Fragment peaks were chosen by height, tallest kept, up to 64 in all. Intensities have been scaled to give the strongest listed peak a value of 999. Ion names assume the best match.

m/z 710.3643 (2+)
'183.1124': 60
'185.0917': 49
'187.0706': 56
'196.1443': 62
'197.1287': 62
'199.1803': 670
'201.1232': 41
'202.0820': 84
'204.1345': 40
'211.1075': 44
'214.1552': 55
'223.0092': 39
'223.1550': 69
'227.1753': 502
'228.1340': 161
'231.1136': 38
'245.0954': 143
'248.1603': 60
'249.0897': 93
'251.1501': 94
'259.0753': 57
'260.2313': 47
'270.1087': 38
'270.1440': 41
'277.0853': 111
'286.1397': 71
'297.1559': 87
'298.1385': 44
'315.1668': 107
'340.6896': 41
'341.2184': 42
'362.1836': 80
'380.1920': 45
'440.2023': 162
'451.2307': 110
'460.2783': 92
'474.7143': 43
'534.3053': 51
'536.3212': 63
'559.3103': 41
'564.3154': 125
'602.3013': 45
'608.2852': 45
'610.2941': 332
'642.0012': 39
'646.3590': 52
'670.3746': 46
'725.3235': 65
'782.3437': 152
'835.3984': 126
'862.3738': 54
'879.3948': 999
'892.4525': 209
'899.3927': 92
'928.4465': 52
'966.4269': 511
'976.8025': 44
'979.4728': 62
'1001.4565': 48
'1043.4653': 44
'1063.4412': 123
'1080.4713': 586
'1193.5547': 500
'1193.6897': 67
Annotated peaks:
y5: 610.29
y6 +D: 725.32
y7 +G: 782.34
y8 +P: 879.39
y8++: 440.20
y9 +S: 966.43
y10 +N: 1080.47
y11 +L: 1193.55
b2 +II: 227.18
y8-NH3: 862.37
y9-H2O++: 474.71
y10-NH3: 1063.44
a2: 199.18
internal SP: 185.09
internal NS: 202.08
internal LN: 228.13
internal PGD: 270.11
internal LNS-H2O: 297.16
internal LNS: 315.17
internal ILN: 341.22
Match: IILNSPGDSNYAR
Reliability: high
Other candidates: none in contention
Formula: C61H98N18O21; Mass error: -0.9 ppm; Matched intensity: 64%; Backbone bonds with an ion: 7 of 12; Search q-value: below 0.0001; Protein match: LPS-assembly protein LptD central domain-containing protein (CT0523, Q8KF09); Location: 354-366; Organism: Chlorobaculum tepidum; Measured neutral mass: 1418.714 Da; Order taken from the database: S9-R13

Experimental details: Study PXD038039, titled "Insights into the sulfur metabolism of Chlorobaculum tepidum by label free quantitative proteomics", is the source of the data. Taxonomy: Chlorobaculum tepidum TLS. Experimental condition: material: whole cell lysate; time: 20 hours post incubation. Protein cleavage by trypsin. The fragmentation method was HCD.